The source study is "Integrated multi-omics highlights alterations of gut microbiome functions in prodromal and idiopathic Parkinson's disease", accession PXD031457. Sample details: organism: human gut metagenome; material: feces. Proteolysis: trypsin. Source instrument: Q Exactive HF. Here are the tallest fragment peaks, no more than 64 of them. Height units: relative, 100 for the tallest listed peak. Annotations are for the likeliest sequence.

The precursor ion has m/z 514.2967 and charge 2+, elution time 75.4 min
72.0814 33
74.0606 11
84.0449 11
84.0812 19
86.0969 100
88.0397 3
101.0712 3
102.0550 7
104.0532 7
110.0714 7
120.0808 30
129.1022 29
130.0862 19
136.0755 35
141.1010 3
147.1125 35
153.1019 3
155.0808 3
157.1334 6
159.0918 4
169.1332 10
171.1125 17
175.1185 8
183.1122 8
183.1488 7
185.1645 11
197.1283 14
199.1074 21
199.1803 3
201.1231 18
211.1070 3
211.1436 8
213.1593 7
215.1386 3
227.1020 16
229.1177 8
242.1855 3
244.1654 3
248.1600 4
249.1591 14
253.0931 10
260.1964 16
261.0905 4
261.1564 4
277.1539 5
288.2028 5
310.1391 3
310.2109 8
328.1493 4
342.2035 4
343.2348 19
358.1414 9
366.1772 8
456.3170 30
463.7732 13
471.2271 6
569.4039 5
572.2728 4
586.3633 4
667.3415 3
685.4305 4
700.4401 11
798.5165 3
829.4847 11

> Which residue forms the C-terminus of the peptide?
K, lysine.

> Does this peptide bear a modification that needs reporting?
No, none.

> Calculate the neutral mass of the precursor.
Take the m/z, subtract 1.00728, multiply what remains by 2, and you get 1026.579 Da.

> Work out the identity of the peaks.
y_1 at 147.11; y_2 at 260.20; y_4 at 456.32; y_5 at 569.40; y_6 at 700.44; y_7 at 829.48; y_8²⁺ at 463.77; b_2 at 199.11; b_3 at 328.15; b_5 at 572.27; y_1-H2O at 129.10; y_1-NH3 at 130.09; y_2-H2O at 242.19; b_3-H2O at 310.14; a_1 at 74.06; a_2 at 171.11; int. PV-CO at 169.13; int. LP-CO at 183.15; int. VL-CO at 185.16; int. PV at 197.13; int. LP at 211.14; int. VL at 213.16; int. PE at 227.10; int. EM at 261.09; int. LPV at 310.21; int. PEM at 358.14; int. PEML at 471.23; imm V at 72.08; imm E-H2O at 84.04; imm K-NH3 at 84.08; imm L/I at 86.10; imm E at 102.06; imm M at 104.05

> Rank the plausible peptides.
* TPEMLPVLK	firm

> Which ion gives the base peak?
You are looking at imm L/I at m/z 86.0969, which corresponds to the immonium ion of leucine or isoleucine.